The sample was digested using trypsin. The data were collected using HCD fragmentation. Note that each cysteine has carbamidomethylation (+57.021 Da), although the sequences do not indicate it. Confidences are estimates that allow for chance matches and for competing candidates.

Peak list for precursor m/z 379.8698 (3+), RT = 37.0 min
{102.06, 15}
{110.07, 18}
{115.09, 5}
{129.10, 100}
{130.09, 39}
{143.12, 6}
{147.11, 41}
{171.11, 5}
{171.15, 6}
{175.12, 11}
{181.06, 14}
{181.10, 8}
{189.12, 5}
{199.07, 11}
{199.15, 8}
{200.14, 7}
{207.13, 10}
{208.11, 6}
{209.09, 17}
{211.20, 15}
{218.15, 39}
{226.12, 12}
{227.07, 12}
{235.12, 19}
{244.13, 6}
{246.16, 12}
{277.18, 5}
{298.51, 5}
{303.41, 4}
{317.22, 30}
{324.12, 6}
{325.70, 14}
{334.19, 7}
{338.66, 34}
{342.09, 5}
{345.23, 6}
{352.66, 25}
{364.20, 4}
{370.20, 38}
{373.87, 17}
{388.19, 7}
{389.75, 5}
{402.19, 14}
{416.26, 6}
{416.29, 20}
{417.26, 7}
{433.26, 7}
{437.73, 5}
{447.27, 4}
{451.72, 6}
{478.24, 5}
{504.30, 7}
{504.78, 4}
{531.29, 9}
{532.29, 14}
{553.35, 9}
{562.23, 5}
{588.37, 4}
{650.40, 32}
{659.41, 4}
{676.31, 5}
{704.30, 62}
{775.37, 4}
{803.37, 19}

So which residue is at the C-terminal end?
The residue is lysine (K).

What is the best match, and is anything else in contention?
{"EDDKPHVVAK": "99%"}

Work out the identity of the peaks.
a(1) at 102.06, immonium H at 110.07, y(1)-H2O at 129.10, y(1)-NH3 at 130.09, int VA-CO at 143.12, y(1) at 147.11, int VA at 171.11, int VV-CO at 171.15, int VV at 199.15, y(2)-H2O at 200.14, int PH-CO at 207.13, y(2) at 218.15, b(2)-H2O at 227.07, int PH at 235.12, int DK at 244.13, y(5)^2 at 277.18, y(8)^3 at 298.51, y(3) at 317.22, y(6)^2 at 325.70, int PHV at 334.19, b(3)-H2O at 342.09, b(6)-H2O^2 at 352.66, precursor-H2O^3 at 373.87, y(7)^2 at 389.75, b(7)-H2O^2 at 402.19, y(4) at 416.29, int PHVV at 433.26, y(8)^2 at 447.27, b(8)-H2O^2 at 451.72, int DKPH at 478.24, int PHVVA at 504.30, y(9)^2 at 504.78, y(5) at 553.35, y(6) at 650.40, b(6)-H2O at 704.30, b(7)-H2O at 803.37